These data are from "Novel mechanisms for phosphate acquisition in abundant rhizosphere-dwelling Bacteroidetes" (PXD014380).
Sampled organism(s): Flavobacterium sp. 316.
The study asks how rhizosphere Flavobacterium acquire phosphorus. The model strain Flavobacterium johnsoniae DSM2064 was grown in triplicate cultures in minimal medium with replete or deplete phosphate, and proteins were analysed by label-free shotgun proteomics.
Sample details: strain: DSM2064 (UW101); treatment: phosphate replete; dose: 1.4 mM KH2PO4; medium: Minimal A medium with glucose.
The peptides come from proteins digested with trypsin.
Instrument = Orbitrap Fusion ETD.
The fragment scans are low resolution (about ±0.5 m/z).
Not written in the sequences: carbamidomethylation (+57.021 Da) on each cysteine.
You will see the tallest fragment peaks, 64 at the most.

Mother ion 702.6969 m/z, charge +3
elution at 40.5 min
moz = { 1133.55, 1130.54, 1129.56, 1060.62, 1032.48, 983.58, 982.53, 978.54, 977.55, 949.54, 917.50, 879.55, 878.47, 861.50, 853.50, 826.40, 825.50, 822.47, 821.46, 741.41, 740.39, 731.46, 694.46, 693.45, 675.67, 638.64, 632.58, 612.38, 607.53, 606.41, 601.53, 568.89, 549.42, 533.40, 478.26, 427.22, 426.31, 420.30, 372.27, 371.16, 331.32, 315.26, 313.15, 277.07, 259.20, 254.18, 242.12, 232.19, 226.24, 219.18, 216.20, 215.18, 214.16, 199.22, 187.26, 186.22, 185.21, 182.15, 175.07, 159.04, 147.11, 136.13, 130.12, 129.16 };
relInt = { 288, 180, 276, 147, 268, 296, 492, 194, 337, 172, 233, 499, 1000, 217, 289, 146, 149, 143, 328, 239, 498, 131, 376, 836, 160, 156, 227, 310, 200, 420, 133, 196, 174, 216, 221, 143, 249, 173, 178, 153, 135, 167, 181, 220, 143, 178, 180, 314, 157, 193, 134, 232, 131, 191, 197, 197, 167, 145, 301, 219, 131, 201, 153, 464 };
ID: GRVIGEQLEM(+15.99)VGQSGAFVGR, probability 99%
Mods: oxidation on M10 | Elemental formula: C89H148N28O29S | Theoretical neutral mass: 2105.0688 Da | Precursor mass error: +0.0 ppm | Bonds covered: 15 of 19 | Observed mass: 2105.069 Da | Order taken from the database: G1-I4, G5-E6
Peak annotations: 175.07 is y1; 232.19 is y2; 331.32 is y3; 478.26 is y4; 549.42 is y5; 606.41 is y6; 693.45 is y7; 821.46 is y8; 878.47 is y9; 977.55 is y10; 426.31 is b4; 612.38 is b6; 740.39 is b7; 853.50 is b8; 982.53 is b9; 1129.56 is b10; 215.18 is y2-NH3; 186.22 is a2; 825.50 is a8; 214.16 is b2 or y2-H2O; 313.15 is b3 or y3-H2O; 607.53 is y6 iso1; 694.46 is y7 iso1; 741.41 is b7 iso1; 822.47 is y8 iso1; 879.55 is y9 iso1; 978.54 is y10 iso1; 983.58 is b9 iso1; 1130.54 is b10 iso1